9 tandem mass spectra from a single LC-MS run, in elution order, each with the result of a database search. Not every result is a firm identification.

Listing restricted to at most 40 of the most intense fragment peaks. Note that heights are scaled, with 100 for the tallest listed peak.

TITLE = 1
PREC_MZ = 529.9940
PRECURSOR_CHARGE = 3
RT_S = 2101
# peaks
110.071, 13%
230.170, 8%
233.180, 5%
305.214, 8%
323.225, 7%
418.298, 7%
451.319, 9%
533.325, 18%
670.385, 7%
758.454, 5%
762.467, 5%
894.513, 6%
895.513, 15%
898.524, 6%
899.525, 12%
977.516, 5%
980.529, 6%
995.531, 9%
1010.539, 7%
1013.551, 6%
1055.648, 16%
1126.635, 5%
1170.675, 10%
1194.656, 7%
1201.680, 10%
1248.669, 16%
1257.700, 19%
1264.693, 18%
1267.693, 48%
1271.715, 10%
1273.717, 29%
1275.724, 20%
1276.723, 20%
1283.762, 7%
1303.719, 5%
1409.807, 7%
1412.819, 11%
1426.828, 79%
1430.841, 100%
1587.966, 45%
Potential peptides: unassigned

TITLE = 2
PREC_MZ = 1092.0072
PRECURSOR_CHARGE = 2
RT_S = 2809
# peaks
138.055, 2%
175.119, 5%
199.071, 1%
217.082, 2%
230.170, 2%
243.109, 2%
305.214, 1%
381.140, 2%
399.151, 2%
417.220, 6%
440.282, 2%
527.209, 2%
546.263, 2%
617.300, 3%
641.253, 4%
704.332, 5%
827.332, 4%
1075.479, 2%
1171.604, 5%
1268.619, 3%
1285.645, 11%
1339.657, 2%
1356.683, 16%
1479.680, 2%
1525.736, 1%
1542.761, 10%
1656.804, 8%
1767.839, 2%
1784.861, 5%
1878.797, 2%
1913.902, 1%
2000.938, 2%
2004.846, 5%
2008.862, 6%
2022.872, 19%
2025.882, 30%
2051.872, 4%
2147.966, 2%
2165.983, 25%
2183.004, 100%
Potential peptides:
* (tmtpro)-QASEQN(-nh3)WANYSAEQNR, probability 0.10
* (tmtpro)-QASEQNWAN(-nh3)YSAEQNR, probability 0.10
* (tmtpro)-Q(-nh3)ASEQNWANYSAEQNR, probability 0.05
* (tmtpro)-QASEQ(-nh3)NWANYSAEQNR, probability 0.05
The site of the modification is ambiguous.
Fragment assignments for the first candidate:
  175.119 y1
  417.220 y3
  546.263 y4
  617.300 y5
  704.332 y6
  1479.680 b10
  2183.004 p
  305.214 tag ion

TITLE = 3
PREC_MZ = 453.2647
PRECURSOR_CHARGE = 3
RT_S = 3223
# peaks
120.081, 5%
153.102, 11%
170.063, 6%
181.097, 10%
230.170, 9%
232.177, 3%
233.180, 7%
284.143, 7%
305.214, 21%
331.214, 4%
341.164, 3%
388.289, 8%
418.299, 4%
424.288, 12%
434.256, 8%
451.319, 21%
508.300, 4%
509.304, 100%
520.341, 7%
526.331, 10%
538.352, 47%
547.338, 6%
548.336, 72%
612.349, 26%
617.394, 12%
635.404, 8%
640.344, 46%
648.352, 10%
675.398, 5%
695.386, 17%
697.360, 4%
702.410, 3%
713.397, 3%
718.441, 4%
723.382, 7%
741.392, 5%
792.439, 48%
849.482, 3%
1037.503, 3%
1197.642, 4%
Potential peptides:
* (tmtpro)-FGMT(-h2o)PSK(tmtpro), probability 0.80
* (tmtpro)-FGMTPS(-h2o)K(tmtpro), probability 0.05
The site of the modification is ambiguous.
Fragment assignments for the first candidate:
  451.319 y1
  538.352 y2
  635.404 y3
  718.441 y4
  849.482 y5
  509.304 b2
  640.344 b3
  723.382 b4
  520.341 y2-H2O
  617.394 y3-H2O
  424.288 a1
  612.349 a3
  695.386 a4
  153.102 internal T(-h2o)P-CO
  181.097 internal T(-h2o)P
  120.081 F immonium
  305.214 tag ion

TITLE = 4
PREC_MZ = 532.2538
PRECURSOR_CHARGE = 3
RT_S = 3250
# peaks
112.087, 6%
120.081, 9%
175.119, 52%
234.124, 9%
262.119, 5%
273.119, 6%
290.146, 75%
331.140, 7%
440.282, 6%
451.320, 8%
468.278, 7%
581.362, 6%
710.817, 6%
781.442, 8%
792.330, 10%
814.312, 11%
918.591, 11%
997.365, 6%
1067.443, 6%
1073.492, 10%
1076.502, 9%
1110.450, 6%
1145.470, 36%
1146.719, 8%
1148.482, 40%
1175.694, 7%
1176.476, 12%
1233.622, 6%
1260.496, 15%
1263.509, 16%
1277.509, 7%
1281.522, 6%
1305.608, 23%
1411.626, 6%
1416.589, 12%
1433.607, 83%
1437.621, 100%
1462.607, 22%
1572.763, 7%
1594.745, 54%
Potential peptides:
* (tmtpro)-YLAEVAC(cam)GDDR, carrying a sodium ion in place of a proton (+21.982 Da) at an undetermined site, probability 0.90
Fragment assignments:
  175.119 y1
  290.146 y2
  814.312 y7
  468.278 b1
  581.362 b2
  781.442 b4
  1305.608 b9
  273.119 y2-NH3
  997.365 y9-NH3
  1110.450 y10-NH3
  440.282 a1
  1594.745 p
  112.087 R-NH3 immonium

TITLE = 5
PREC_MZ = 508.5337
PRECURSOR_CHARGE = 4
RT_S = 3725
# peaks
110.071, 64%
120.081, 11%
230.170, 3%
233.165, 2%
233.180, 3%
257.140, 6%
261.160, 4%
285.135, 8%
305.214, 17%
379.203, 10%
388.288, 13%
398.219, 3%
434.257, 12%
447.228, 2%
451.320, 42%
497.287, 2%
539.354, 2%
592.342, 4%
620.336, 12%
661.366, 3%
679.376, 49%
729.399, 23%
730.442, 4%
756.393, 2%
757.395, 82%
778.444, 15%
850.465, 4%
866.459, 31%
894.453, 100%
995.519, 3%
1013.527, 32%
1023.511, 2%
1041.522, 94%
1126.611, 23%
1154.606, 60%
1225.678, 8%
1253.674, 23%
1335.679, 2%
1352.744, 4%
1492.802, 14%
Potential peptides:
* (tmtpro)-EWHHFLVVN(-nh3)MK(tmtpro), probability 0.75
Fragment assignments:
  451.320 y1
  679.376 y3
  778.444 y4
  434.257 b1
  620.336 b2
  757.395 b3
  379.203 b3^2
  894.453 b4
  1041.522 b5
  1154.606 b6
  1253.674 b7
  1352.744 b8
  661.366 y3-H2O
  1023.511 b5-H2O
  592.342 a2
  729.399 a3
  866.459 a4
  1013.527 a5
  1126.611 a6
  1225.678 a7
  233.165 internal FL-CO
  257.140 internal HF-CO
  261.160 internal FL
  285.135 internal HF
  398.219 internal HFL
  497.287 internal HFLV
  110.071 H immonium
  120.081 F immonium
  305.214 tag ion

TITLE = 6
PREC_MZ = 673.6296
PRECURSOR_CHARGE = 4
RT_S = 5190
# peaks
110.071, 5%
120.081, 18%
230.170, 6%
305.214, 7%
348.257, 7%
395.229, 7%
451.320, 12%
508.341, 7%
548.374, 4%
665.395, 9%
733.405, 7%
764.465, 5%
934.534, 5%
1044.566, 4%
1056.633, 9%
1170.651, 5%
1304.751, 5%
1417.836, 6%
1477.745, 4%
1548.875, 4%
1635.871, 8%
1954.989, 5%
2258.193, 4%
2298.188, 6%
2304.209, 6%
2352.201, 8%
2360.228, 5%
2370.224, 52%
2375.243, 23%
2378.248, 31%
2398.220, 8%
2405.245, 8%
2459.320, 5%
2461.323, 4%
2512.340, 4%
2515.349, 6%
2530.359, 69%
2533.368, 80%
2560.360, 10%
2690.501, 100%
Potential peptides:
* (tmtpro)-K(tmtpro)GFDFTLMVAGESGLGK(tmtpro) + a sodium ion in place of a proton (+21.982 Da) (site open), probability 0.40
Fragment assignments:
  451.320 y1
  508.341 y2
  1044.566 y8
  1635.871 y13
  1954.989 y16
  1056.633 b4
  1304.751 b6
  1417.836 b7
  1548.875 b8
  120.081 F immonium
  305.214 tag ion

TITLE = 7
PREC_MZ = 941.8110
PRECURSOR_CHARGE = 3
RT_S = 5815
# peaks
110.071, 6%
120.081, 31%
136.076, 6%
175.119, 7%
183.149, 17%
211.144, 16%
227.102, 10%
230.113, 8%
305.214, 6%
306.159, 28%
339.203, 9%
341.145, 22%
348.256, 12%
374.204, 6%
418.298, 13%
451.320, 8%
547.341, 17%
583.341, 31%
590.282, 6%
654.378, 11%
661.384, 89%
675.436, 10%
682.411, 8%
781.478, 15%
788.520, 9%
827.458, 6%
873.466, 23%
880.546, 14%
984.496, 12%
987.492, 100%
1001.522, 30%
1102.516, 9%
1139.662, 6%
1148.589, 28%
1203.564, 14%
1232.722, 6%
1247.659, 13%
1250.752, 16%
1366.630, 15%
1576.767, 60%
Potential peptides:
* (tmtpro)-IENPN(deam)QFVPLYTDPQEVLDMR, probability 0.95
Error: -0.3 ppm | Bond coverage: 13 of 20
Fragment assignments:
  175.119 y1
  306.159 y2
  987.492 y8
  1102.516 y9
  1203.564 y10
  1366.630 y11
  1576.767 y13
  418.298 b1
  547.341 b2
  661.384 b3
  873.466 b5
  1001.522 b6
  1148.589 b7
  1247.659 b8
  984.496 b6-NH3
  183.149 internal PL-CO
  211.144 internal PL
  341.145 internal ENP
  590.282 internal PLYTD
  120.081 F immonium
  136.076 Y immonium
  305.214 tag ion

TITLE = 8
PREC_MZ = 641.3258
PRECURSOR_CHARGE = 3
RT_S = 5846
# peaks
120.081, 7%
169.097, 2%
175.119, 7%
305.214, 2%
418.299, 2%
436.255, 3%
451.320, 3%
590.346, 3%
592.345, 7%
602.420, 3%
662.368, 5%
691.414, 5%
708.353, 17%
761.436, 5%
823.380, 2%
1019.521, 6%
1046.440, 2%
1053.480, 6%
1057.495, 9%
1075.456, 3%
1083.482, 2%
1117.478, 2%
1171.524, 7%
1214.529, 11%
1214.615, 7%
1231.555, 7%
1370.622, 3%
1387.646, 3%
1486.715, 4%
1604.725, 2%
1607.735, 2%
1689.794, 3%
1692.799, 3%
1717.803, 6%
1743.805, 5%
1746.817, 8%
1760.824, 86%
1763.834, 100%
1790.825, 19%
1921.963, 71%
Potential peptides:
* (tmtpro)-MVGVPAAFDMMLTGR plus a sodium ion in place of a proton (+21.982 Da), site not determined, probability 0.40
Fragment assignments:
  175.119 y1
  708.353 y6
  1231.555 y11
  1387.646 y13
  1486.715 y14
  436.255 b1
  592.345 b3
  691.414 b4
  1214.615 b9
  1046.440 y9-NH3
  1117.478 y10-NH3
  1214.529 y11-NH3
  1370.622 y13-NH3
  1921.963 p
  120.081 F immonium
  305.214 tag ion

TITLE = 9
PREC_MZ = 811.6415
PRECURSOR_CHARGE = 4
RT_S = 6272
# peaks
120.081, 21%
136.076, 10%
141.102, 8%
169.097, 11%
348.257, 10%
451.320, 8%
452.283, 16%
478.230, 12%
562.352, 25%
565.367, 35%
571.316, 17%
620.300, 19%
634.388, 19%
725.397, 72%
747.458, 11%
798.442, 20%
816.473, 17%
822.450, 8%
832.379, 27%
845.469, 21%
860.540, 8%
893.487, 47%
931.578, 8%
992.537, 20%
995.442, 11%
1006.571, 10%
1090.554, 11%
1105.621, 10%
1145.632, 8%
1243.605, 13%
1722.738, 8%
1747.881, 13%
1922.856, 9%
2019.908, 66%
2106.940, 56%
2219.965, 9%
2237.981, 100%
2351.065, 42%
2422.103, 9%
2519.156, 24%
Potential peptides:
* (tmtpro)-FLC(cam)PAIMSPSLFGLMQEYPDEQTSR, carrying a sodium ion in place of a proton (+21.982 Da) at an undetermined site, probability 0.90
Fragment assignments:
  620.300 y5
  832.379 y7
  995.442 y8
  1722.738 y14
  1922.856 y16
  2019.908 y17
  2106.940 y18
  2237.981 y19
  2351.065 y20
  2422.103 y21
  2519.156 y22
  452.283 b1
  565.367 b2
  725.397 b3
  822.450 b4
  893.487 b5
  1006.571 b6
  2219.965 y19-H2O
  141.102 internal PA-CO
  169.097 internal PA
  120.081 F immonium
  136.076 Y immonium

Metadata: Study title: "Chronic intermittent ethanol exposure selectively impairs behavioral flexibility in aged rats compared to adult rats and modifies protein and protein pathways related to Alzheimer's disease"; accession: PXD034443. Taxonomy: Rattus norvegicus. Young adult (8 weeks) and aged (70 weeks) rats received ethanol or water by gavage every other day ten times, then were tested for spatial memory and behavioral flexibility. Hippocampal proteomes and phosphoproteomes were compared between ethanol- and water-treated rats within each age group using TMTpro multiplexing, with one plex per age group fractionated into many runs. Recorded for this sample: material: hippocampus; time: aged (70 weeks old at start); tmt mix: ethanol gavage and water gavage rats; fraction: 18. Proteolysis was carried out with trypsin. Instrument = Q Exactive HF.